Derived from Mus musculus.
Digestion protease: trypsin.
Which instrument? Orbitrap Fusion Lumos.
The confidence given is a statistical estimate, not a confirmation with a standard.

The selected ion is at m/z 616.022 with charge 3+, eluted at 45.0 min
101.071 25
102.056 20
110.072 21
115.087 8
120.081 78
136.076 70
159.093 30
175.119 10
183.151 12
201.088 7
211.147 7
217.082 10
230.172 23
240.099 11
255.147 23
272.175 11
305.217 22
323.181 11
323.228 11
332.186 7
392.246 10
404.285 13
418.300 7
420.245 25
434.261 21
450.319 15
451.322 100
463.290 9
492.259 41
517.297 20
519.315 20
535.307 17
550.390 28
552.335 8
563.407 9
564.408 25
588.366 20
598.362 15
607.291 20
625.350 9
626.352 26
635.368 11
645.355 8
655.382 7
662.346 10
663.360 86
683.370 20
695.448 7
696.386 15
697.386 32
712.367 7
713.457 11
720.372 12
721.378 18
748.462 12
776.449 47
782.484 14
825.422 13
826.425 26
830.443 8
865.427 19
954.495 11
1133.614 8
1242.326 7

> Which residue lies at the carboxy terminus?
Lysine, symbol K.

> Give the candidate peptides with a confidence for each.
{"[TMTpro]-ETQLLEDYVK[TMTpro]": "99%"}

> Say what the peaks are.
451.322 (y1), 663.360 (b3), 136.076 (immonium Y), 776.449 (b4), 550.390 (y2), 101.071 (immonium Q), 305.217 (cleaved tag), 434.261 (b1), 517.297 (b2-H2O), 102.056 (immonium E), 535.307 (b2), 635.368 (a3), 713.457 (y3), 645.355 (b3-H2O), 1133.614 (b7), 695.448 (y3-H2O)

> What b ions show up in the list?
b1, b2, b3, b4 and b7.